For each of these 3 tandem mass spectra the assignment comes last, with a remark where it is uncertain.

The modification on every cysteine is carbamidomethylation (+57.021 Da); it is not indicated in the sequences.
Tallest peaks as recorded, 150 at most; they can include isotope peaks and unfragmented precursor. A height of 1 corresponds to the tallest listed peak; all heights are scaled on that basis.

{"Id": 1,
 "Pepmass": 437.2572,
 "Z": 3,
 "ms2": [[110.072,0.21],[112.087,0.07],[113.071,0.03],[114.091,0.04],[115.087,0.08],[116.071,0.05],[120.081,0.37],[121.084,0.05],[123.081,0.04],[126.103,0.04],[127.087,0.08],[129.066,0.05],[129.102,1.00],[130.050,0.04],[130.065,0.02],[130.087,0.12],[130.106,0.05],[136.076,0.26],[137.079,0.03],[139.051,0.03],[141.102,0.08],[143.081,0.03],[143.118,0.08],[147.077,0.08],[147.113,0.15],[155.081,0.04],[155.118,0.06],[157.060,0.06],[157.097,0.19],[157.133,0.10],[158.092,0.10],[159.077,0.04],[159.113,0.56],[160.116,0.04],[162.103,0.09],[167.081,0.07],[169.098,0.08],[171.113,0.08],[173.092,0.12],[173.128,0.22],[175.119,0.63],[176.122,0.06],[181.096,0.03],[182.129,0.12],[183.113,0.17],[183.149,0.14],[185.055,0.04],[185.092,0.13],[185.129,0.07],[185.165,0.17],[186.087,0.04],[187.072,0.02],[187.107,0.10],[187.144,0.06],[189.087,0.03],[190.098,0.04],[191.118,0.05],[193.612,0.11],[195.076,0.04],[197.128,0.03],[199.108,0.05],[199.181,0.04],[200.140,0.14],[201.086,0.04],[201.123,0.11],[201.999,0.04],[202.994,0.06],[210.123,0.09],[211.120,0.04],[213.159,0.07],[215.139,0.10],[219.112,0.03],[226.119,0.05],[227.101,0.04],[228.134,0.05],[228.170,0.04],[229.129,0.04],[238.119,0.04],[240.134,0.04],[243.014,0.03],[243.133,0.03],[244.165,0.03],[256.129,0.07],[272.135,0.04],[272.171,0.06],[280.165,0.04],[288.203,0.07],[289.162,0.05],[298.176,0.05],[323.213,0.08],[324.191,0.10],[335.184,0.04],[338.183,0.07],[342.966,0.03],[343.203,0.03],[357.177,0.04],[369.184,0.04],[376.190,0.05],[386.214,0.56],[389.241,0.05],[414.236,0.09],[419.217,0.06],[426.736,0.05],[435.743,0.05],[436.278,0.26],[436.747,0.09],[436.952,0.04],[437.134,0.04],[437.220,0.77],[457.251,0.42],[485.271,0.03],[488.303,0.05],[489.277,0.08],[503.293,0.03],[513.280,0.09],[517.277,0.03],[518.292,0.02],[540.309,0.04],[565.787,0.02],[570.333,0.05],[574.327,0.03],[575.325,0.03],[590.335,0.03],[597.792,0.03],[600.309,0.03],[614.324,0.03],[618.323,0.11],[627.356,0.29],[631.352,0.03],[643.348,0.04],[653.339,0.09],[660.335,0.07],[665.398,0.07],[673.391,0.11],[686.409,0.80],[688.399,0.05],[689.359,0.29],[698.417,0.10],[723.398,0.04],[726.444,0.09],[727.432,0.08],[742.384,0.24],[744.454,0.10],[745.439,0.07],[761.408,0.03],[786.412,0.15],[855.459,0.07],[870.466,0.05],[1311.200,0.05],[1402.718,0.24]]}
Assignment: unassigned

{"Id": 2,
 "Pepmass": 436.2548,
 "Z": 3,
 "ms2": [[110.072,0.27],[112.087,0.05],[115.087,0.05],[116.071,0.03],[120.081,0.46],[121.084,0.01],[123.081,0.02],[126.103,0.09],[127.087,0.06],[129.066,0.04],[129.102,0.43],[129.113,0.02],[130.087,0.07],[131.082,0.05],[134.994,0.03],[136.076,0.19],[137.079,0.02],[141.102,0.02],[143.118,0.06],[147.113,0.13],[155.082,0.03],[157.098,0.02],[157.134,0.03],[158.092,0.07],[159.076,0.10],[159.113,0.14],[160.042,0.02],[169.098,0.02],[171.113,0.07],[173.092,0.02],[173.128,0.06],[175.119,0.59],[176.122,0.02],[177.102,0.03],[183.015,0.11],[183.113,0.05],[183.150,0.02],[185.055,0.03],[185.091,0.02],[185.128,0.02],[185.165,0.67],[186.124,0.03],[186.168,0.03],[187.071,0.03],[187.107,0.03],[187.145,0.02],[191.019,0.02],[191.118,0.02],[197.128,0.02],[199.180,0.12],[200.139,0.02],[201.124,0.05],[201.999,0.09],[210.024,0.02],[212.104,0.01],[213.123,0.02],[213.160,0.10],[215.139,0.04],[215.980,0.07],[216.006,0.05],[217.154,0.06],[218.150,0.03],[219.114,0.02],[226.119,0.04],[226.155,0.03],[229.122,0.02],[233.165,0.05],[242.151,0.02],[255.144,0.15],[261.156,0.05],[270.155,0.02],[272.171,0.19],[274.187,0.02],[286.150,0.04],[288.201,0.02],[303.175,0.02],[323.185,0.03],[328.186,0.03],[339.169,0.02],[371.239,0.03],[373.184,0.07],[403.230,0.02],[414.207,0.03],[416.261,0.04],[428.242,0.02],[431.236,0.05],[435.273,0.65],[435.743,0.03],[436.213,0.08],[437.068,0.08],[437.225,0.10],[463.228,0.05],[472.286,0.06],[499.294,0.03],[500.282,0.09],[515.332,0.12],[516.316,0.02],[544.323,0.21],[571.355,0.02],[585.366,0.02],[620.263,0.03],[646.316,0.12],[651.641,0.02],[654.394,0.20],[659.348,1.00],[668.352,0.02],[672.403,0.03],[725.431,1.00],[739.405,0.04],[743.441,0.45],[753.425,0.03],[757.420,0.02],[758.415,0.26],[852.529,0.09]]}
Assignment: unknown

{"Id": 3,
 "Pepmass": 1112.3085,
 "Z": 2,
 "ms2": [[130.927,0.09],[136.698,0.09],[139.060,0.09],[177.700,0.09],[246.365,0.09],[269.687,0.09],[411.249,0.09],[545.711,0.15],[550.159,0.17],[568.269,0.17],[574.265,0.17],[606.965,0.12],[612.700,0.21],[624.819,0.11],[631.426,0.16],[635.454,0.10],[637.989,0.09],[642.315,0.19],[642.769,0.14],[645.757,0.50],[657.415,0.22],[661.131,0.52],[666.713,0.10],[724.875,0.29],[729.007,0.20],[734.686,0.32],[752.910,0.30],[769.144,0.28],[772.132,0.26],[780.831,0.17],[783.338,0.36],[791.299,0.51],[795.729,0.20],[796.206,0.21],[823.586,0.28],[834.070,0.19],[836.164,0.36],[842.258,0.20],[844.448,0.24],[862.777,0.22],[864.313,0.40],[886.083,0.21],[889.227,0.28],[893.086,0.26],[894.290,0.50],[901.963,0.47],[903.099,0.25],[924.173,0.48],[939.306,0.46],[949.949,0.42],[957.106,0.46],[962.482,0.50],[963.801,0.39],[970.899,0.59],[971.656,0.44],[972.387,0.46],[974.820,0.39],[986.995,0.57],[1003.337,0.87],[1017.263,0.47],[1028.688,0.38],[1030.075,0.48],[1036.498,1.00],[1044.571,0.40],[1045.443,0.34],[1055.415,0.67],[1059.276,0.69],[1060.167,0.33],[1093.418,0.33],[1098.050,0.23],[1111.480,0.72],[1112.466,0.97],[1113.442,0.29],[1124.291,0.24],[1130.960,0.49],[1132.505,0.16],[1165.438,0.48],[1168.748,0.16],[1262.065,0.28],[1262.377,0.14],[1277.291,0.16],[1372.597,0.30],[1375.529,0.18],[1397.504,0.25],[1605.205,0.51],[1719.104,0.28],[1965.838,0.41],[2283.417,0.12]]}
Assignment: unknown

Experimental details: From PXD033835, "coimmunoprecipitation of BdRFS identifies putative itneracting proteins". Sample origin: Brachypodium distachyon. Enzyme: trypsin. Recorded on Q Exactive HF. Charge deconvolution was applied to those fragments whose charge was readable.